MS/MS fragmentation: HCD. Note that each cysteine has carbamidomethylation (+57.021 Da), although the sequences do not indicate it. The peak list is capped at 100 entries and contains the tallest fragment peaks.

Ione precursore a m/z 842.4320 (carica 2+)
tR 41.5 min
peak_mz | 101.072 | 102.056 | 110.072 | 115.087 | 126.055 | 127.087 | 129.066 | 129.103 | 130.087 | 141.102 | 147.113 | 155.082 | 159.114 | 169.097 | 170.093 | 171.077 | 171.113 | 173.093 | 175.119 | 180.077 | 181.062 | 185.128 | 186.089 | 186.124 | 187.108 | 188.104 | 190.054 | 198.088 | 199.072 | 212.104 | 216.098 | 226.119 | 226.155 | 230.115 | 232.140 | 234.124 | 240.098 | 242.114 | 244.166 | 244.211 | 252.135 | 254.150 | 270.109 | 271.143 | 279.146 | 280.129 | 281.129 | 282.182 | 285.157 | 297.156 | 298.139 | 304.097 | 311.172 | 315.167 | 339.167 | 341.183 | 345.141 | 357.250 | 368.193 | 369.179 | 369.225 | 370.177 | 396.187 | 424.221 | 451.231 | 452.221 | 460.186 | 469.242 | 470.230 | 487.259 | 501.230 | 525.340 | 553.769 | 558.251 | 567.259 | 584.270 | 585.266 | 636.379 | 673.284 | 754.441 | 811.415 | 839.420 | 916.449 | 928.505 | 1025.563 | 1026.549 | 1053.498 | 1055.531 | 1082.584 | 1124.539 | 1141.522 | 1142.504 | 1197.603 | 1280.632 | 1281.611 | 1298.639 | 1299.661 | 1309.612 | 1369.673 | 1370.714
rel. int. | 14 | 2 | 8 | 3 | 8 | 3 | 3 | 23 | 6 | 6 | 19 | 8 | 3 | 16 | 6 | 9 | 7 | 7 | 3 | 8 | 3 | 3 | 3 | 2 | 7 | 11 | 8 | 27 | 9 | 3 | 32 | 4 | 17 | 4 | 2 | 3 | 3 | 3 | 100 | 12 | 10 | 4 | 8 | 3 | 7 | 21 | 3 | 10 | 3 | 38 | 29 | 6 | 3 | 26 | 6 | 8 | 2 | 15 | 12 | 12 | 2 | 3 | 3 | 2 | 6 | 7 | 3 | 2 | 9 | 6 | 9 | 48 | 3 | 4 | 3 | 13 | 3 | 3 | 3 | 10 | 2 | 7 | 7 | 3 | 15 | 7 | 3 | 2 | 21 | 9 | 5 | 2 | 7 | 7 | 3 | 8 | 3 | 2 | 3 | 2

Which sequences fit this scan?
  QSVATDGPSSTQPALPK (prob. 99%)

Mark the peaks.
147.113 y1, 244.166 y2, 357.250 y3, 525.340 y5, 754.441 y7, 928.505 y9, 1025.563 y10, 1082.584 y11, 1197.603 y12, 216.098 b2, 315.167 b3, 129.103 y1-18, 130.087 y1-17, 226.155 y2-18, 636.379 y6-17, 198.088 b2-18, 199.072 b2-17, 297.156 b3-18, 298.139 b3-17, 368.193 b4-18, 369.179 b4-17, 469.242 b5-18, 470.230 b5-17, 584.270 b6-18, 1141.522 b12-18, 1142.504 b12-17, 1309.612 b14-18, 101.072 a1, 188.104 a2, 127.087 int. GP-28, 141.102 int. PA-28, 155.082 int. GP, 159.114 int. SV-28, 169.097 int. PA, 171.113 int. VA, 173.093 int. AT, 185.128 int. AL, 187.108 int. SV, 212.104 int. TQ-18, 226.119 int. QP, 230.115 int. TQ, 242.114 int. GPS, 270.109 int. DGP, 282.182 int. PAL, 345.141 int. ATDG, 501.230 int. PSSTQ